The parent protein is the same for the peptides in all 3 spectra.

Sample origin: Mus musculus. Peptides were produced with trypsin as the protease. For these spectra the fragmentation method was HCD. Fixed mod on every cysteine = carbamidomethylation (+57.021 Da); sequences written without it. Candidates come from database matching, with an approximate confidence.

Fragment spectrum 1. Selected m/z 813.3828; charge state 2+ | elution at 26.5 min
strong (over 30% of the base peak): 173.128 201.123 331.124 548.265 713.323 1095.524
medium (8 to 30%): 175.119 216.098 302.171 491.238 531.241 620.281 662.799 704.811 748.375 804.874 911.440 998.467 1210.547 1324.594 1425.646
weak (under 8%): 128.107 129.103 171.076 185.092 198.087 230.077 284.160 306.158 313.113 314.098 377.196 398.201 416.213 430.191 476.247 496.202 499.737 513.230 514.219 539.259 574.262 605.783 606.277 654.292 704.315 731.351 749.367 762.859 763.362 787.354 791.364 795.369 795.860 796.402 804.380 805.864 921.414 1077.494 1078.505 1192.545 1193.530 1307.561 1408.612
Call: TVTNDPSYKENAMR
Assignment confidence: 99%
Lower-ranked matches: none in contention
Fragment assignments:
mz,ion
175.12,y1+
306.16,y2+
377.20,y3+
491.24,y4+
620.28,y5+
748.38,y6+
911.44,y7+
998.47,y8+
499.74,y8++
1095.52,y9+
548.27,y9++
1210.55,y10+
605.78,y10++
1324.59,y11+
662.80,y11++
1425.65,y12+
713.32,y12++
762.86,y13++
201.12,b2+
302.17,b3+
416.21,b4+
531.24,b5+
731.35,y6-NH3+
1078.51,y9-NH3+
539.26,y9-H2O++
1192.55,y10-H2O+
1193.53,y10-NH3+
1307.56,y11-NH3+
654.29,y11-NH3++
1408.61,y12-NH3+
704.32,y12-H2O++
704.81,y12-NH3++
284.16,b3-H2O+
398.20,b4-H2O+
513.23,b5-H2O+
173.13,a2+
804.38,prec-H2O++
804.87,prec-NH3++
185.09,int(PS)
198.09,int(TN-H2O)
216.10,int(TN)
230.08,int(ND)
313.11,int(TND-H2O)
331.12,int(TND)
430.19,int(VTND)
476.25,int(PSYK)
763.36,y13++ 13C

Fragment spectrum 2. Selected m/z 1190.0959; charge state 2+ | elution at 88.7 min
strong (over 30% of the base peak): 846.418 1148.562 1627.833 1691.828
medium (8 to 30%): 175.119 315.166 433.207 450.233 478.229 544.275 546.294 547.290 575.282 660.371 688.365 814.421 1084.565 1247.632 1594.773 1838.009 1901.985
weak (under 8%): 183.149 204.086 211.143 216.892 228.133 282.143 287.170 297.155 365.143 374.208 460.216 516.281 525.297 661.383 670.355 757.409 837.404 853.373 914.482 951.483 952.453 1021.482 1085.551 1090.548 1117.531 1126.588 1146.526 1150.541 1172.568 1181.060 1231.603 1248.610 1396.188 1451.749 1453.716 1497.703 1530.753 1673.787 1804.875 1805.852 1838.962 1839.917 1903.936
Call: YSGGLPLPPSYVPVVM[Oxidation]SELSDR
Assignment confidence: 99%
Lower-ranked matches: none in contention
Fragment assignments:
mz,ion
175.12,y1+
853.37,y7+
1148.56,y10+
1247.63,y11+
1594.77,y14+
1691.83,y15+
846.42,y15++
1901.99,y17+
951.48,y17++
365.14,b4+
478.23,b5+
575.28,b6+
688.37,b7+
1084.57,y10-CH4SO+
1627.83,y15-CH4SO+
814.42,y15-CH4SO++
837.40,y15-H2O++
460.22,b5-H2O+
670.36,b7-H2O+
450.23,a5+
547.29,a6+
660.37,a7+
183.15,int(LP-CO)
211.14,int(LP)
228.13,int(GGL)
282.14,int(PPS)
315.17,int(SGGL)
544.28,int(PPSYV)

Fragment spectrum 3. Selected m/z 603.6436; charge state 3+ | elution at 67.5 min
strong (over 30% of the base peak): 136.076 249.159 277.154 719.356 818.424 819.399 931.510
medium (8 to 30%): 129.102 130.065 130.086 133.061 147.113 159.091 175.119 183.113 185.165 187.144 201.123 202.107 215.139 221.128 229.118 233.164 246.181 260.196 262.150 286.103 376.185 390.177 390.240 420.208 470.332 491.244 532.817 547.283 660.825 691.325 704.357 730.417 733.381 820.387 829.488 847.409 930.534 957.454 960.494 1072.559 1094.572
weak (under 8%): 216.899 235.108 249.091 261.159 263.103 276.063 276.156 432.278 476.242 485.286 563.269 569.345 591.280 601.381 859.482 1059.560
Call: LDFLTM[Oxidation]SSTDLHTALK
Assignment confidence: 99%
Lower-ranked matches: none in contention
Fragment assignments:
mz,ion
147.11,y1+
260.20,y2+
432.28,y4+
1072.56,y10+
660.83,y12++
229.12,b2+
376.19,b3+
129.10,y1-H2O+
130.09,y1-NH3+
201.12,a2+

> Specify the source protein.
UDP-glucuronosyltransferase (Ugt2b34, Q8K154).

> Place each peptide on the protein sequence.
YSGGLPLPPSYVPVVMSELSDR (186-207), LDFLTMSSTDLHTALK (418-433), TVTNDPSYKENAMR (434-447).

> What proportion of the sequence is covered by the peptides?
10% of the sequence (52 out of 532 residues).